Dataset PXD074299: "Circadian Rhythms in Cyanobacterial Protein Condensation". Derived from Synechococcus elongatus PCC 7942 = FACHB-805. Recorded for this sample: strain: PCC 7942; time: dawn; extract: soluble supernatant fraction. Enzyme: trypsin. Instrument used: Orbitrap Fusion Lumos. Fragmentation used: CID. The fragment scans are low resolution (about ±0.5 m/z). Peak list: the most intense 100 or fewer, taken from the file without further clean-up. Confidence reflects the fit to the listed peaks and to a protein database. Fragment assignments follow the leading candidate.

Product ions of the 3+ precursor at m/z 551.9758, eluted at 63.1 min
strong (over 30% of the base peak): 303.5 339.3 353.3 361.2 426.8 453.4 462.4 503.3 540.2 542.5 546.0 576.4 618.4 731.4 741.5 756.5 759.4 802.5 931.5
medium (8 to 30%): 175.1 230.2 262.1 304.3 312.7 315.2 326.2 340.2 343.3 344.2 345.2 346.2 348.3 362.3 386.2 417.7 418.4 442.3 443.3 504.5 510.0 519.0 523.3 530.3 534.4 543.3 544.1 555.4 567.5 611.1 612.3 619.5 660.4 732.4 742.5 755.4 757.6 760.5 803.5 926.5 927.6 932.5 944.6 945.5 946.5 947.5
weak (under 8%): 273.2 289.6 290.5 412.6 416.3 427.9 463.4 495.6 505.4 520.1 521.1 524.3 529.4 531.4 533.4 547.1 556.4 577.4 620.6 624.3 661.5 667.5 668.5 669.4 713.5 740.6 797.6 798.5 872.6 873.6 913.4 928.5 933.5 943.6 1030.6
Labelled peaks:
175.1 y1
312.7 b4 2+
386.2 b2
416.3 y3
426.8 b6 2+
453.4 b7-H2O 2+
462.4 b7 2+
503.3 y4
504.5 y4 iso1
510.0 b8-H2O 2+
519.0 b8 2+
523.3 b3
524.3 b3 iso1
546.0 precursor-H2O 3+
567.5 b9-H2O 2+
576.4 b9 2+
611.1 b10-H2O 2+
618.4 y5
619.5 y5 iso1
624.3 b4
731.4 y6
732.4 y6 iso1
740.6 b12 2+
802.5 y7
803.5 y7 iso1
931.5 y8
932.5 y8 iso1
1030.6 y9
Possible identities:
- (tmt)-GVHTVEAIDSLQR	0.99
Neutral mass: 1652.906 Da | Residues whose order the peaks leave open: G1-V2, L11-Q12